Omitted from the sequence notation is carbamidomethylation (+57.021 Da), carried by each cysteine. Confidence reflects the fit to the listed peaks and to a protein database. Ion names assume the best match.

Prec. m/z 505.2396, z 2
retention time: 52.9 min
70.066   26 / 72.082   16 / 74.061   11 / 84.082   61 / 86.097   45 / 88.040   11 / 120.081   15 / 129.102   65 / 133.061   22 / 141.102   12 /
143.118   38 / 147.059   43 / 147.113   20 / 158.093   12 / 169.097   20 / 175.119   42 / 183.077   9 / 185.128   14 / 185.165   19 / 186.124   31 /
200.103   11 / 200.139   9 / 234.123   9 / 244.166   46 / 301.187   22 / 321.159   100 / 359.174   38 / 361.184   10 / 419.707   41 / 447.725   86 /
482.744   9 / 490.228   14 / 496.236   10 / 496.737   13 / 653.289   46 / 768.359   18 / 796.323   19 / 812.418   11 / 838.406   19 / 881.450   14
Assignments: 74.061 = imm(T) | 88.040 = a1 | 120.081 = imm(F) | 158.093 = y1-NH3 | 175.119 = y1 | 447.725 = y7++ | 496.236 = prec-H2O++ | 496.737 = prec-H2O++ M+1
Call: DGREETFR
Estimated probability: 90%
Next best: none close
Modifications: none
Precursor error: +2.2 ppm
Matched intensity: 18%
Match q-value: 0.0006
Measured neutral mass: 1008.465 Da

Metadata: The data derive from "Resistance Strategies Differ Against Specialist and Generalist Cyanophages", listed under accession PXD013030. Recorded for this sample: organism: Synechococcus; treatment: cyanophage infection. The enzyme used for digestion was trypsin. Recorded with HCD fragmentation (instrument: Q Exactive).